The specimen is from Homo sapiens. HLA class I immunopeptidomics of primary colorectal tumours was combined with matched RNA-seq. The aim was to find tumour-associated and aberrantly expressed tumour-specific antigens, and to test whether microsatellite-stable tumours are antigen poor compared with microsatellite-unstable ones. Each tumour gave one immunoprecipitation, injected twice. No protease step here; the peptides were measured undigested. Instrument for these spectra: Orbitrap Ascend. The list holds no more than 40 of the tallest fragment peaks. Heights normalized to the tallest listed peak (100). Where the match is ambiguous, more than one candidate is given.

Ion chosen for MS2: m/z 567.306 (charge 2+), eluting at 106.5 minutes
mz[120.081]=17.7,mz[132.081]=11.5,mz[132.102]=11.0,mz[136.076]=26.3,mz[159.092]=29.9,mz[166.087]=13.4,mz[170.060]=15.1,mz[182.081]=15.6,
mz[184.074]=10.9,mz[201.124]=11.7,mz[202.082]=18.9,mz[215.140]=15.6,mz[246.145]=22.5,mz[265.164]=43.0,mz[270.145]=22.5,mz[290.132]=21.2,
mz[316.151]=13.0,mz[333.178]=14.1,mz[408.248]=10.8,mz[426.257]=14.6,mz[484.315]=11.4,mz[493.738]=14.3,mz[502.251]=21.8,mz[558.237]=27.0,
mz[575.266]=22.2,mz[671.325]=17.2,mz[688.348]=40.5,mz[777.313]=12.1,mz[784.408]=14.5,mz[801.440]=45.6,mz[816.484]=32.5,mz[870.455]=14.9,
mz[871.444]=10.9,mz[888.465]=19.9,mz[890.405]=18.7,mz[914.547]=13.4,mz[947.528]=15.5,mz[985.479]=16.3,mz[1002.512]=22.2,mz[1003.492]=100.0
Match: WMKEILSNL
Probability correct: 99%
Elemental formula: C52H84N12O14S; Monoisotopic mass: 1132.5951 Da; Backbone bonds with an ion: 7 of 8; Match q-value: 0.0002; Protein: Ethanolamine kinase 1 (ETNK1, Q9HBU6); Position in protein: 292-300; Stretches of unproven order: K3-E4
Annotation: b6 = 801.440, b5 = 688.348, y7 = 816.484, imm W = 159.092, b4-NH3 = 558.237, y2 = 246.145, b8 = 1002.512, b4 = 575.266, a2 = 290.132, b7 = 888.465, internal SN = 202.082, b5-NH3 = 671.325, b8-NH3 = 985.479, y8 = 947.528, b7-H2O = 870.455, b6-NH3 = 784.408, y3 = 333.178, y3-NH3 = 316.151, internal LS = 201.124, internal KEIL = 484.315, y1 = 132.102, b7-NH3 = 871.444, internal SN-H2O = 184.074